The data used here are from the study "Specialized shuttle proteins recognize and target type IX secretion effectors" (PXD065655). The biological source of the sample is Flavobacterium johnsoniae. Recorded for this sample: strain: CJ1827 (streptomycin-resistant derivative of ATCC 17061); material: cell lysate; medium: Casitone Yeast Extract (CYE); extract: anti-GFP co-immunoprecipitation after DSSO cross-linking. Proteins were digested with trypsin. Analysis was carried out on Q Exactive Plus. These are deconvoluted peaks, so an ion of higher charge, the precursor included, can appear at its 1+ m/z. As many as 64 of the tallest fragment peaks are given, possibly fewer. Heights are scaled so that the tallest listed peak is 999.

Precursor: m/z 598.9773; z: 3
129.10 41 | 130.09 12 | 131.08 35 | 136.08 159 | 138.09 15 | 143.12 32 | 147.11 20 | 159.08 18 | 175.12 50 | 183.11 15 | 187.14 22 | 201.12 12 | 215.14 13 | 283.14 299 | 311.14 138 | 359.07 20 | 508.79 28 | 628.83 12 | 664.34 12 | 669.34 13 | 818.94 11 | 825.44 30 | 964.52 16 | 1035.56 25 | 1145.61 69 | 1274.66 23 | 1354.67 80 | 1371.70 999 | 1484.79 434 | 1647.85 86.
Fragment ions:
ion	m/z
y1	175.12
y7²⁺	508.79
y8	1145.61
y9	1274.66
y10	1371.70
y11	1484.79
y12	1647.85
b2	311.14
y9-H2O²⁺	628.83
y10-NH3	1354.67
a2	283.14
IT-CO internal	187.14
IT internal	215.14
imm Y	136.08
Putative peptide: FYLPEED[Carbamidomethyl]RWITLR, 65%